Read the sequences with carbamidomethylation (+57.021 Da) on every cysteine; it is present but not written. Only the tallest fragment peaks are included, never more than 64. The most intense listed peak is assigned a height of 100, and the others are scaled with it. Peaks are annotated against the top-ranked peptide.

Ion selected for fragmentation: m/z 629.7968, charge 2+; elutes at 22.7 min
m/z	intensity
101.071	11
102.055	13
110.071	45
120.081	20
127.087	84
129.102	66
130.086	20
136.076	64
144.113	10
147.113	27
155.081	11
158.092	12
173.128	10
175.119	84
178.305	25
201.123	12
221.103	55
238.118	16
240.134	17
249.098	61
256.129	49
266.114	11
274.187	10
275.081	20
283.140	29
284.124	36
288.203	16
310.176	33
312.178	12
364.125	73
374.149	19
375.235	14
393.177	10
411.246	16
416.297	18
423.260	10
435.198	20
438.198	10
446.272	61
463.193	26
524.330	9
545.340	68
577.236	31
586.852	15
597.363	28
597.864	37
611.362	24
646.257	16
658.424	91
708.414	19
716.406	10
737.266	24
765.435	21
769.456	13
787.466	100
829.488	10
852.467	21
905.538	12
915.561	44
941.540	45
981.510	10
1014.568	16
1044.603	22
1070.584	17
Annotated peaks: y1 +K (147.113), y2 +Y (310.176), y3 +L (423.260), b2 +(pyro)-QH (249.098), b3 +D (364.125), b4 +V (463.193), b5 +N (577.236), b6 +C (737.266), y1-H2O (129.102), y1-NH3 (130.086), a2 (221.103), a4 (435.198), internal VNC (374.149), Q immonium (101.071), H immonium (110.071), Y immonium (136.076)
Potential peptides:
- (pyro)-QHDVNCVLYK	very strong, 99%
Chemical formula: C55H83N15O17S
Error: -1.7 ppm
Share of listed intensity explained: 31%
Bonds covered: 8 of 9
Stretches of unproven order: Q1-H2

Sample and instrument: Organism of origin: Scylla paramamosain. The peptides result from digestion with trypsin. Mass spectrometer Orbitrap Fusion Lumos, fragmentation HCD.